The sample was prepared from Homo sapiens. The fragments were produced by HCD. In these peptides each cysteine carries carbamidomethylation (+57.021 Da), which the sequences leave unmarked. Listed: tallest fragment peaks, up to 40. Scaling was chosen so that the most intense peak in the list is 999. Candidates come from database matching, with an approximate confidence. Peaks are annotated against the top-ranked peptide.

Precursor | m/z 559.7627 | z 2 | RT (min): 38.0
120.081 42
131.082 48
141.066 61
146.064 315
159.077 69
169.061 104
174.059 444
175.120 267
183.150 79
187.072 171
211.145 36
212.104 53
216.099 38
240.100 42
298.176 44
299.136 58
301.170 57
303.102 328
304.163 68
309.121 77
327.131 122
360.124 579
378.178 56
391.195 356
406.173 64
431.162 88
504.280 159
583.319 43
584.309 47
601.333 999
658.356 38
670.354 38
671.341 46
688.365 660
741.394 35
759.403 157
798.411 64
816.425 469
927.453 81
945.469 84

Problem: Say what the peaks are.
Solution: y1 (175.120) | y2 (304.163) | y3 (391.195) | y4 (504.280) | y5 (601.333) | y5++ (301.170) | y6 (688.365) | y7 (759.403) | y8 (816.425) | y9 (945.469) | b1 (174.059) | b2 (303.102) | b3 (360.124) | b4 (431.162) | y5-H2O (583.319) | y5-NH3 (584.309) | y6-H2O (670.354) | y6-NH3 (671.341) | y7-H2O (741.394) | y8-H2O (798.411) | y9-H2O (927.453) | a1 (146.064) | internal AS-CO (131.082) | internal AS-H2O (141.066) | internal AS (159.077) | internal EG-H2O (169.061) | internal PL-CO (183.150) | internal EG (187.072) | internal PL (211.145) | internal GAS (216.099) | internal SPL (298.176)

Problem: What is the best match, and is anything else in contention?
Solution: (ac)-MEGASPLSER
ID confidence: very strong, 99%

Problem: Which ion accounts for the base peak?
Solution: The identity of the m/z 601.333 peak is y5: the last 5 residues (PLSER), charge 1+.

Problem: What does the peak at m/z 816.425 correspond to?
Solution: The peak at m/z 816.425 belongs to y8, i.e. the last 8 residues (GASPLSER), charge 1+.

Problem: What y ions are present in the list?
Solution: y1, y2, y3, y4, y5, y6, y7, y8 and y9.